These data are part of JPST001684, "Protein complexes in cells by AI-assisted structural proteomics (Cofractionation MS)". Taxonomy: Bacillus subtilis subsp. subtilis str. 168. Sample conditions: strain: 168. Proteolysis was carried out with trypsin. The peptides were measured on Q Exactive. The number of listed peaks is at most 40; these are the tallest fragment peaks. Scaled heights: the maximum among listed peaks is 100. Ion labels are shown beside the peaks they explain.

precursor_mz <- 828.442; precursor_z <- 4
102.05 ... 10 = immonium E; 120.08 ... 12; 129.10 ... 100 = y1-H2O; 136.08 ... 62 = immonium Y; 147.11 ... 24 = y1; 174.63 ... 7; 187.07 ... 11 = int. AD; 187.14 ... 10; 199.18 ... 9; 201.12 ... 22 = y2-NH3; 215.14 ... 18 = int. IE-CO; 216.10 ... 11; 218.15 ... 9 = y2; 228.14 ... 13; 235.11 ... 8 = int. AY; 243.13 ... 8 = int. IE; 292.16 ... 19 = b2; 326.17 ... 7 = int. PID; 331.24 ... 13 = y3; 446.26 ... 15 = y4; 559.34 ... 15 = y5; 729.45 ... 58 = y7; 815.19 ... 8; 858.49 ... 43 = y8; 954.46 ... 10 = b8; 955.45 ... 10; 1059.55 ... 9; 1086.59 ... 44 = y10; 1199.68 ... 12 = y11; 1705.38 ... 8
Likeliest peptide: YKADEAYLVGEGKKPIDAYLDIEGIIDIAK
Match confidence: 90%
Other contenders: none
Mods: none
Elemental formula: C152H240N34O48
Intensity explained: 84%
Backbone bonds with an ion: 11 of 29
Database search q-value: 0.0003
Taxon: Bacillus subtilis
Observed mass: 3309.739 Da
Stretches of unproven order: Y1-K2, A3-L8, V9-Y19, D21-I22, G24-I25